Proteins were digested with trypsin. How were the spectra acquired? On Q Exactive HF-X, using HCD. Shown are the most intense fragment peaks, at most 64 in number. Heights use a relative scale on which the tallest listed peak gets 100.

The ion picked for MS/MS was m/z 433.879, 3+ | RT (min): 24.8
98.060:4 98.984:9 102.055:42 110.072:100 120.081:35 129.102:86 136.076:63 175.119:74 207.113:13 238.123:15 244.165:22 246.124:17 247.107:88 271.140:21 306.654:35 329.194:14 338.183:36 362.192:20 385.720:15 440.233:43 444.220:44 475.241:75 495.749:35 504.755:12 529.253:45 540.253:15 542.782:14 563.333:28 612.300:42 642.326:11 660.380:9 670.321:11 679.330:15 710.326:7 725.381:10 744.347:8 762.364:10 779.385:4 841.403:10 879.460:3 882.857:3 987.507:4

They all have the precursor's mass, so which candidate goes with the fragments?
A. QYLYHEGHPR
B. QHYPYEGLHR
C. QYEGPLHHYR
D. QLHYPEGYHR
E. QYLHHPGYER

Answer: C
The b and y ions that match come to 2 for A, 1 for B, 10 for C, 3 for D and 3 for E.

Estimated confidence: high
Annotated peaks: 102.055 immonium E, 110.072 immonium H, 136.076 immonium Y, 175.119 y1, 238.123 y3++, 306.654 y4++, 338.183 y2, 440.233 y7++, 475.241 y3, 495.749 y8-H2O++, 504.755 y8++, 612.300 y4, 670.321 b6-H2O, 725.381 y5, 879.460 y7